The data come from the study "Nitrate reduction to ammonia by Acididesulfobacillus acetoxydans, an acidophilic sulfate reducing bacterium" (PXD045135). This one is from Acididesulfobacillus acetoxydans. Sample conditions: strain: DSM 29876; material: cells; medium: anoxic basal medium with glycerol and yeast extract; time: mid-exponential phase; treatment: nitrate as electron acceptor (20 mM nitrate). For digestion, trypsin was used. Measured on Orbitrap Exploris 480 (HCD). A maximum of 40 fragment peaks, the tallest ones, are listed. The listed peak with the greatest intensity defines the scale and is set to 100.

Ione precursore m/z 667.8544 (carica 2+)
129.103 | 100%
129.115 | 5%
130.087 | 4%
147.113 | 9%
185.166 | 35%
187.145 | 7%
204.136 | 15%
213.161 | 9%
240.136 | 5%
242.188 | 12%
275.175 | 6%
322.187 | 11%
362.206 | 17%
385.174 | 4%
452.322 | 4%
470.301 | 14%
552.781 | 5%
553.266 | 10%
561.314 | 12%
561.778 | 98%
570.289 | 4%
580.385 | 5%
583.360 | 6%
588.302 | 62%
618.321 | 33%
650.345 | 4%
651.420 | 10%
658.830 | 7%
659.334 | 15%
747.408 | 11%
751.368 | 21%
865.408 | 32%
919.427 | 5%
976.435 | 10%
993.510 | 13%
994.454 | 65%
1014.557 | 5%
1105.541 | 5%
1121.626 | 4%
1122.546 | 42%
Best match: VLKENYPESAGK
Confidence in the match: 99%
Monoisotopic mass: 1333.6878 Da
Precursor error: +4.8 ppm
Explained intensity: 83%
Bonds covered: 10 of 11
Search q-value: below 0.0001
Observed mass: 1333.694 Da
Identified fragments:
129.103 | 100% = y1-H2O
129.115 | 5% = n/a
130.087 | 4% = y1-NH3
147.113 | 9% = y1
185.166 | 35% = a2
187.145 | 7% = n/a
204.136 | 15% = y2
213.161 | 9% = b2
240.136 | 5% = n/a
242.188 | 12% = int. LK
275.175 | 6% = y3
322.187 | 11% = n/a
362.206 | 17% = y4
385.174 | 4% = int. PESA
452.322 | 4% = n/a
470.301 | 14% = b4
552.781 | 5% = n/a
553.266 | 10% = y10-NH3²⁺
561.314 | 12% = n/a
561.778 | 98% = y10²⁺
570.289 | 4% = y6-H2O
580.385 | 5% = n/a
583.360 | 6% = n/a
588.302 | 62% = y6
618.321 | 33% = y11²⁺
650.345 | 4% = n/a
651.420 | 10% = n/a
658.830 | 7% = n/a
659.334 | 15% = n/a
747.408 | 11% = b6
751.368 | 21% = y7
865.408 | 32% = y8
919.427 | 5% = n/a
976.435 | 10% = y9-H2O
993.510 | 13% = n/a
994.454 | 65% = y9
1014.557 | 5% = n/a
1105.541 | 5% = n/a
1121.626 | 4% = n/a
1122.546 | 42% = y10